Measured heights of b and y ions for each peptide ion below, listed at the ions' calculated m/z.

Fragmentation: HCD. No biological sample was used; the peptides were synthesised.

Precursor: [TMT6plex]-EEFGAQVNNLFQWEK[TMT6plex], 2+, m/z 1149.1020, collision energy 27
359.213 37 b1
376.276 100 y1
488.255 61 b2
505.318 55 y2
635.324 39 b3
691.398 60 y3
692.345 20 b4
763.382 38 b5
803.433 1 y11 2+
819.456 36 y4
891.441 35 b6
905.478 2 y13 2+
966.525 28 y5
969.999 2 y14 2+
990.509 33 b7
1079.609 11 y6
1104.552 14 b8
1193.652 9 y7
1218.595 10 b9
1307.695 19 y8
1331.679 13 b10
1406.763 9 y9
1478.748 8 b11
1534.822 5 y10
1605.859 2 y11

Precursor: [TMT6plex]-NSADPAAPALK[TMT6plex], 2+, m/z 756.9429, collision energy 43
344.213 32 b1
376.276 43 y1
431.245 30 b2
489.360 21 y2
502.282 18 b3
560.397 7 y3
617.309 100 b4
657.450 52 y4
714.362 6 b5
728.487 11 y5
785.399 14 b6
799.524 2 y6
856.436 9 b7
896.577 14 y7
1024.526 1 b9

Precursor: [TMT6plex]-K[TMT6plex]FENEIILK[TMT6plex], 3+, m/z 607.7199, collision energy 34
294.218 6 b1 2+
367.752 5 b2 2+
376.276 36 y1
432.273 21 b3 2+
489.295 19 b4 2+
489.360 44 y2
553.816 100 b5 2+
587.428 6 b1
602.444 35 y3
610.358 43 b6 2+
666.900 19 b7 2+
715.528 15 y4
723.442 5 b8 2+
734.497 2 b2
844.570 4 y5
863.539 3 b3
958.613 6 y6
977.582 5 b4
1087.656 3 y7
1106.625 17 b5
1219.709 8 b6
1234.724 4 y8
1332.793 4 b7
1445.877 2 b8

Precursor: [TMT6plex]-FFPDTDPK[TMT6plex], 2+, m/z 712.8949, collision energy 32
376.276 3 y1
377.239 22 b1
451.245 1 y6 2+
473.328 100 y2
524.307 24 b2
524.779 1 y7 2+
588.355 1 y3
689.403 6 y4
736.387 11 b4
804.430 1 y5
837.434 2 b5
901.483 15 y6
952.461 50 b6
1048.551 6 y7

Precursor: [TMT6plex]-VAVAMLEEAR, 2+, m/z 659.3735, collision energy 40
175.119 68 y1
246.156 100 y2
329.239 55 b1
375.199 25 y3
400.276 54 b2
499.344 35 b3
504.241 5 y4
570.381 59 b4
617.325 6 y5
701.422 48 b5
748.366 6 y6
814.506 13 b6
819.403 13 y7
918.471 9 y8
943.548 11 b7
989.508 26 y9
1072.591 5 b8

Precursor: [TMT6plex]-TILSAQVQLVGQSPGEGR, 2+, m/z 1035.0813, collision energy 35
175.119 23 y1
232.140 41 y2
331.218 100 b1
418.204 3 y4
444.302 92 b2
515.257 53 y5
557.386 73 b3
602.289 26 y6
644.418 53 b4
715.455 33 b5
730.348 4 y7
787.369 47 y8
843.514 74 b6
886.438 33 y9
942.582 41 b7
999.522 30 y10
1070.641 45 b8
1127.580 36 y11
1183.725 30 b9
1226.649 36 y12
1282.793 22 b10
1339.815 6 b11
1354.707 29 y13
1425.745 42 y14
1467.873 6 b12
1512.776 83 y15
1554.905 8 b13
1625.861 51 y16
1738.945 24 y17

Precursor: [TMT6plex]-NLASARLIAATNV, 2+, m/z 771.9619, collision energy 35
118.086 3 y1
232.129 29 y2
333.177 14 y3
344.213 100 b1
421.756 40 b6 2+
457.297 46 b2
478.298 20 b7 2+
528.334 34 b3
534.840 37 b8 2+
570.359 43 b9 2+
605.877 46 b10 2+
615.366 20 b4
656.401 60 b11 2+
686.403 14 b5
713.422 88 b12 2+
928.557 8 y9
955.589 4 b7
1015.589 24 y10
1068.673 11 b8
1086.627 44 y11
1139.710 13 b9
1199.711 34 y12
1210.747 14 b10
1311.795 9 b11

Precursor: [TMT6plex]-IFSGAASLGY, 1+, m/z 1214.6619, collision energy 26
343.254 24 b1
490.323 26 b2
510.256 1 y5
577.355 23 b3
634.376 16 b4
638.314 1 y7
705.413 54 b5
725.346 2 y8
776.450 79 b6
863.482 89 b7
872.415 13 y9
976.567 100 b8
1033.588 56 b9

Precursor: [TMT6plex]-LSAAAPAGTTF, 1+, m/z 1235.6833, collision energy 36
267.134 3 y2
343.254 18 b1
430.286 31 b2
501.323 63 b3
572.361 100 b4
593.293 7 y6
643.398 46 b5
664.330 1 y7
740.450 3 b6
811.488 4 b7
868.509 3 b8
969.557 1 b9

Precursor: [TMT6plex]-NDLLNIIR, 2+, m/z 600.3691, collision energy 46
175.119 72 y1
288.203 11 y2
344.213 17 b1
401.287 6 y3
459.240 100 b2
515.330 7 y4
572.324 76 b3
628.414 6 y5
685.408 46 b4
741.498 31 y6
799.451 60 b5
856.525 5 y7
912.535 4 b6

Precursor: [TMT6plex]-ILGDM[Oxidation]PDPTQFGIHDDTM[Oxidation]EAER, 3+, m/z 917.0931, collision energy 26
175.119 9 y1
343.254 10 b1
375.199 6 y3
456.338 8 b2
560.222 23 y9 2+
628.387 20 b4
645.275 11 y11 2+
718.809 12 y12 2+
752.324 9 y6
775.422 18 b5
782.838 6 y13 2+
881.889 100 y15 2+
884.451 16 b14 2+
941.964 8 b15 2+
982.378 15 y8
987.502 49 b7
999.477 9 b16 2+
1061.446 6 y18 2+
1119.437 18 y9
1232.521 5 y10
1289.543 7 y11
1436.611 5 y12

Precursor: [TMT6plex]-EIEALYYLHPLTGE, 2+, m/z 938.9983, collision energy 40
148.060 12 y1
205.082 10 y2
306.130 20 y3
359.213 29 b1
419.214 4 y4
472.297 18 b2
516.266 16 y5
601.339 40 b3
653.325 1 y6
672.377 75 b4
681.369 1 b9 2+
729.895 1 b10 2+
785.461 100 b5
948.524 73 b6
1111.587 29 b7
1224.671 8 b8